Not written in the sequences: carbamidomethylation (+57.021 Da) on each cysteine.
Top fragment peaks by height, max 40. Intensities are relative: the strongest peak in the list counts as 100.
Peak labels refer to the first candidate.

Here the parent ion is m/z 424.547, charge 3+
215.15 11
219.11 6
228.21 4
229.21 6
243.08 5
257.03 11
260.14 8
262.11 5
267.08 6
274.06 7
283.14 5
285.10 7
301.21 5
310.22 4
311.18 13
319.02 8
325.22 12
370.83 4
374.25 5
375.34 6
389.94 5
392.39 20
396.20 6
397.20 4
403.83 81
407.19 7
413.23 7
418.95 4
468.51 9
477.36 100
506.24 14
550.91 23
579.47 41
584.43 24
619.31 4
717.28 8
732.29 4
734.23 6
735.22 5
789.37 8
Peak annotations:
mz,ion
301.21,b3-H2O
319.02,b3
403.83,y7^2
468.51,y8-H2O^2
477.36,y8^2
506.24,y4
550.91,y9^2
579.47,y10^2
Interpretation: NGFFGSRPFSR
Est. probability: 0.99
Backbone bonds with an ion: 5 of 10; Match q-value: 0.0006; From protein: Uracil-DNA glycosylase (ung, P39615); Taxon: Bacillus subtilis

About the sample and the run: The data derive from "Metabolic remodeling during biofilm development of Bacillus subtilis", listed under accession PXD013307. Biological source: Bacillus subtilis subsp. subtilis NCIB 3610 = ATCC 6051 = DSM 10. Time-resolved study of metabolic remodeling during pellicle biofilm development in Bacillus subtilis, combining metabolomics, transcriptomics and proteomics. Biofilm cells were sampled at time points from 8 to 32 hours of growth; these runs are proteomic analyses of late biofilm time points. Proteins were proteolysed with trypsin. The peptide ions were fragmented by HCD. Expect fragment mass errors of up to 0.5 m/z.